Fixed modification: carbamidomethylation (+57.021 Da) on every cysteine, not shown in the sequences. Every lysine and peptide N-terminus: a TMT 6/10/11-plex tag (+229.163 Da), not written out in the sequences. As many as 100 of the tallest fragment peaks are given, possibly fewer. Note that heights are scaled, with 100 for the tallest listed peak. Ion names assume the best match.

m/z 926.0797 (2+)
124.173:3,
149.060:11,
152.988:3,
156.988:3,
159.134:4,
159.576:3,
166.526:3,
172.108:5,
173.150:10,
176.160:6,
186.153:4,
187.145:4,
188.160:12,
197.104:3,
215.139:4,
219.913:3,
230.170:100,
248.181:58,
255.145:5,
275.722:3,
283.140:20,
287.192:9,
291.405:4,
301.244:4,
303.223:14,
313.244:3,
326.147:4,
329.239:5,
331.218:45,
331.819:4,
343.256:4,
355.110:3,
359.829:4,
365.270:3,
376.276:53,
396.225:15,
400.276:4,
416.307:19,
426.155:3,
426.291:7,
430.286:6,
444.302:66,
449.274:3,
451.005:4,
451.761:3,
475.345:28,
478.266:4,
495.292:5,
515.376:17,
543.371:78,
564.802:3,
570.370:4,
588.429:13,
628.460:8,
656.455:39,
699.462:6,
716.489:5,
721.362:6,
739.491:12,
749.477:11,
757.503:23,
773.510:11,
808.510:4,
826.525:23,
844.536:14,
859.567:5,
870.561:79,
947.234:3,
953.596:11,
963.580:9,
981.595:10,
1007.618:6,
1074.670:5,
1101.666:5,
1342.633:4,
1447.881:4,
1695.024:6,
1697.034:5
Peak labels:
- y1+ +K, 376.276
- y2+ +V, 475.345
- y3+ +I, 588.429
- y4+ +Q, 716.489
- y5+ +G, 773.510
- y6+ +P, 870.561
- y7+ +H, 1007.618
- b1+ +T, 331.218
- b2+ +I, 444.302
- b3+ +V, 543.371
- b4+ +I, 656.455
- b5+ +T, 757.503
- b6+ +S, 844.536
- b7+ +H, 981.595
- y4-NH3+, 699.462
- b2-H2O+, 426.291
- b5-H2O+, 739.491
- b6-H2O+, 826.525
- b7-H2O+, 963.580
- a1+, 303.223
- a2+, 416.307
- a3+, 515.376
- a4+, 628.460
- a7+, 953.596
- internal-IT-CO, 187.145
- internal-IT, 215.139
- internal-PGQ, 283.140
- internal-TSH, 326.147
- internal-PGQI, 396.225
- internal-PGQIV, 495.292
- cleaved tag, 230.170
Match: TIVITSHPGQIVK (confidence 0.99)
Chemical formula: C79[13C]8H149N19[15N]2O22
Monoisotopic mass: 1850.1395 Da
Explained intensity: 73%
Bonds covered: 12 of 12
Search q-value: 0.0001
Species: Mus musculus
Neutral mass: 1850.145 Da

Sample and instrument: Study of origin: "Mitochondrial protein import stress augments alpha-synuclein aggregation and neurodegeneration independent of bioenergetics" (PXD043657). Sample species: Mus musculus. Sample conditions: material: spinal cord, Triton X-100 insoluble fraction; extract: 0.5% Triton X-100 insoluble fraction. Digestion enzyme: trypsin. Instrument used: Orbitrap Fusion Lumos.